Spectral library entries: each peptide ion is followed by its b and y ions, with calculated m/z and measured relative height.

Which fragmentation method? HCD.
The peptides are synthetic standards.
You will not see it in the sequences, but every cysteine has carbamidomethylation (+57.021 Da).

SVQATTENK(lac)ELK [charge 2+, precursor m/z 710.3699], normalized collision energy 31
147.113/34 (y1)
187.108/90 (b2)
260.197/24 (y2)
315.166/91 (b3)
386.203/22 (b4)
389.239/11 (y3)
467.248/13 (y7++)
487.251/9 (b5)
516.254/1 (b9++)
517.772/1 (y8++)
589.356/15 (y4)
617.320/4 (y10++)
703.398/55 (y5)
717.341/3 (b7)
832.441/26 (y6)
933.489/77 (y7)
1031.500/3 (b9)
1034.536/100 (y8)
1105.573/96 (y9)
1160.543/1 (b10)
1233.632/20 (y10)
1273.627/1 (b11)

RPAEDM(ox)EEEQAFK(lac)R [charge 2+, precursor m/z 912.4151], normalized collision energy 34
175.119/67 (y1)
254.161/21 (b2)
454.241/15 (b4)
569.268/100 (b5)
721.399/29 (y5)
850.442/11 (y6)
979.484/17 (y7)
1103.431/11 (b9)
1108.527/10 (y8)
1255.562/21 (y9)
1302.527/9 (b11)
1449.595/10 (b12)
1667.722/14 (y13)

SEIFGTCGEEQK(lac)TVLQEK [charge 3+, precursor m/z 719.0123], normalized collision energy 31
147.113/34 (y1)
217.082/100 (b2)
276.155/27 (y2)
330.166/46 (b3)
404.214/15 (y3)
459.269/9 (y7++)
477.234/6 (b4)
517.298/51 (y4)
523.298/3 (y8++)
616.366/15 (y5)
635.304/10 (b6)
652.341/2 (y10++)
717.414/42 (y6)
819.869/3 (b14++)
839.901/3 (y14++)
852.356/2 (b8)
917.530/20 (y7)
1045.589/1 (y8)

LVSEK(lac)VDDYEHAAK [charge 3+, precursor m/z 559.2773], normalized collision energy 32
147.113/100 (y1)
213.160/37 (b2)
218.150/15 (y2)
289.187/14 (y3)
300.192/11 (b3)
417.193/54 (y7++)
426.246/22 (y4)
429.234/24 (b4)
474.707/5 (y8++)
479.740/4 (b8++)
524.241/2 (y9++)
555.289/20 (y5)
561.272/1 (b9++)
624.299/52 (y10++)
629.350/1 (b5)
688.820/12 (y11++)
694.322/1 (b11++)
718.352/7 (y6)
732.336/25 (y12++)
833.379/17 (y7)
948.406/67 (y8)
1047.474/29 (y9)
1247.590/5 (y10)
1463.665/1 (y12)

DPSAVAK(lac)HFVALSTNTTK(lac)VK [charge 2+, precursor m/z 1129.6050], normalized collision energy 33
147.113/28 (y1)
246.181/33 (y2)
371.156/34 (b4)
446.297/87 (y3)
470.225/64 (b5)
541.262/78 (b6)
547.345/38 (y4)
598.309/42 (b11++)
741.378/52 (b7)
950.515/75 (y8)
1025.505/63 (b9)
1134.636/100 (y10)
1195.611/51 (b11)
1233.705/61 (y11)
1308.695/36 (b12)
1380.773/70 (y12)
1517.832/76 (y13)

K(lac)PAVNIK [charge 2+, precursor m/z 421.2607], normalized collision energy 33
147.113/45 (y1)
260.197/4 (y2)
298.176/36 (b2)
374.240/100 (y3)
468.282/14 (b4)
473.308/84 (y4)
582.325/6 (b5)

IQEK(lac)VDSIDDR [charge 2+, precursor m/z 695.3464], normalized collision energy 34
175.119/49 (y1)
242.150/42 (b2)
290.146/53 (y2)
371.193/13 (b3)
405.173/12 (y3)
510.254/2 (y8++)
518.257/6 (y4)
571.309/7 (b4)
605.289/50 (y5)
720.316/62 (y6)
819.384/57 (y7)
1019.500/40 (y8)
1148.543/100 (y9)
1276.602/6 (y10)

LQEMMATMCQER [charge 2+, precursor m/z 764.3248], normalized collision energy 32
175.119/27 (y1)
242.150/100 (b2)
304.162/9 (y2)
371.193/69 (b3)
412.673/1 (y6++)
432.220/6 (y3)
448.192/1 (y7++)
502.233/8 (b4)
579.232/1 (y9++)
592.251/21 (y4)
633.273/3 (b5)
704.311/1 (b6)
707.783/1 (y11++)
723.291/15 (y5)
805.358/1 (b7)
824.339/55 (y6)
895.376/78 (y7)
1026.417/61 (y8)
1157.457/46 (y9)
1224.488/1 (b10)
1286.500/91 (y10)
1414.558/3 (y11)

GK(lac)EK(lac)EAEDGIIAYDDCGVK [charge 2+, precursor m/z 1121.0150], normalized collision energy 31
147.113/21 (y1)
246.181/3 (y2)
258.145/100 (b2)
303.203/13 (y3)
387.187/49 (b3)
578.260/8 (y5)
587.304/43 (b4)
716.346/38 (b5)
787.383/58 (b6)
916.426/16 (b7)
969.917/3 (b16++)
1031.453/5 (b8)
1047.962/7 (b18++)
1088.474/3 (b9)
1201.558/7 (b10)
1210.577/11 (y11)
1385.679/4 (b12)

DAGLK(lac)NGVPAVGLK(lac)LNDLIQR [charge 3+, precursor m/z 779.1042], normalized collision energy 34
175.119/55 (y1)
187.071/8 (b2)
244.093/20 (b3)
303.178/28 (y2)
357.177/12 (b4)
416.262/20 (y3)
498.261/5 (b10++)
529.346/41 (y4)
536.311/5 (y8++)
557.293/12 (b5)
644.373/16 (y5)
728.357/12 (b7)
754.943/11 (y13++)
758.416/87 (y6)
827.426/32 (b8)
871.500/100 (y7)
995.516/10 (b10)
1071.616/55 (y8)
1094.584/6 (b11)
1151.605/8 (b12)
1184.700/13 (y9)
1241.721/45 (y10)
1264.690/6 (b13)
1340.790/6 (y11)
1508.880/20 (y13)

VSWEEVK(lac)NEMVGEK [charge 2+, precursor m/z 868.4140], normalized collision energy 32
147.113/38 (y1)
187.108/32 (b2)
276.155/16 (y2)
333.177/100 (y3)
373.187/21 (b3)
432.245/41 (y4)
502.230/9 (b4)
553.282/10 (y9++)
563.286/32 (y5)
617.803/2 (y10++)
631.272/20 (b5)
692.328/16 (y6)
730.341/6 (b6)
775.364/12 (y12++)
795.361/2 (b13++)
806.371/70 (y7)
930.457/2 (b7)
1006.487/89 (y8)
1105.556/52 (y9)
1173.542/1 (b9)
1234.598/51 (y10)
1304.583/1 (b10)
1363.641/47 (y11)
1403.651/2 (b11)
1549.720/2 (y12)
1636.752/2 (y13)